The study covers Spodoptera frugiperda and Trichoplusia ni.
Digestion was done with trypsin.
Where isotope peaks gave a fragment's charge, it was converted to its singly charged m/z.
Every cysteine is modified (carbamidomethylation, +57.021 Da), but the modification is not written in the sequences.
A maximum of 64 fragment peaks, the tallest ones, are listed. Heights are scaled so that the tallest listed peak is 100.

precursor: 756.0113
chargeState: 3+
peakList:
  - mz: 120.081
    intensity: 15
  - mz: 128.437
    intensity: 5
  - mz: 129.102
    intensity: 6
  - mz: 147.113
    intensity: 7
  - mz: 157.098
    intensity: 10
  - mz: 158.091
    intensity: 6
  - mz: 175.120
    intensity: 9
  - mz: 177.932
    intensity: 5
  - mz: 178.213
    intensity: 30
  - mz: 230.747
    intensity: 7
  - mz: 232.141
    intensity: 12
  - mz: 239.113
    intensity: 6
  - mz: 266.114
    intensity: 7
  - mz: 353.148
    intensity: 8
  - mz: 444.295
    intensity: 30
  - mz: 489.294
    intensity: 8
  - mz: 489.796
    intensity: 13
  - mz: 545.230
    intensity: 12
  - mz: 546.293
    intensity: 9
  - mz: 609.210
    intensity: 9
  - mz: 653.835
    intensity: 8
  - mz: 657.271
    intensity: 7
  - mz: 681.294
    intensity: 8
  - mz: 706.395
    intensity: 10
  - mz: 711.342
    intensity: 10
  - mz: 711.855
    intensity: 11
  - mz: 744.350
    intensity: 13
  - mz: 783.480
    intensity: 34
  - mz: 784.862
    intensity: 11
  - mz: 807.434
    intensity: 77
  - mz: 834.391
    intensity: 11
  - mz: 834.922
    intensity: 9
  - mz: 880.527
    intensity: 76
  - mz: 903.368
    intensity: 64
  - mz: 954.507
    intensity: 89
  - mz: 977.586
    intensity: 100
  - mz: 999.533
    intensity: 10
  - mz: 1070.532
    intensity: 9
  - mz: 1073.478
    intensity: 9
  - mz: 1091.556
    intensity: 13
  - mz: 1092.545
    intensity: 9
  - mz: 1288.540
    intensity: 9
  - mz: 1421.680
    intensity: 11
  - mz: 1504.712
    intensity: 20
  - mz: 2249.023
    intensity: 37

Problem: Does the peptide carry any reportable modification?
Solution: Yes, the peptide is modified: oxidation on M8 and deamidation on N9.

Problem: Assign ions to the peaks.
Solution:
* 120.081 = imm. F
* 129.102 = internal VG-CO
* 157.098 = internal VG
* 158.091 = a2
* 175.120 = y1
* 232.141 = y2
* 239.113 = internal TH
* 266.114 = b3-NH3
* 353.148 = b4-NH3
* 444.295 = y4
* 546.293 = y9++
* 653.835 = y11++
* 681.294 = b7-NH3
* 706.395 = y6
* 711.342 = y12++
* 784.862 = y13++
* 807.434 = y7
* 834.391 = y14++
* 903.368 = b16-NH3++
* 954.507 = y8
* 1091.556 = y9
* 1421.680 = y12
* 1504.712 = y13-CH4SO

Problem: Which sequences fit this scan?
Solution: QGPSDNVM(ox)N(deam)NTHFTFDLVGR
Estimated probability: 0.90
Other candidates: QGPSDNVM(ox)NN(deam)THFTFDLVGR (0.10)
Positional isomers that this scan does not fully resolve.

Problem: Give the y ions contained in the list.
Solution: y1, y2, y4, y6, y7, y8, y9, y11, y12, y13 and y14.

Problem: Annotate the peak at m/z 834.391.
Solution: The peak at m/z 834.391 comes from y14++, that is, the last 14 residues (VMNNTHFTFDLVGR), charge 2+.

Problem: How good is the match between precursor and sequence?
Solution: Theory gives m/z 756.0113; the error is then 0.0 ppm.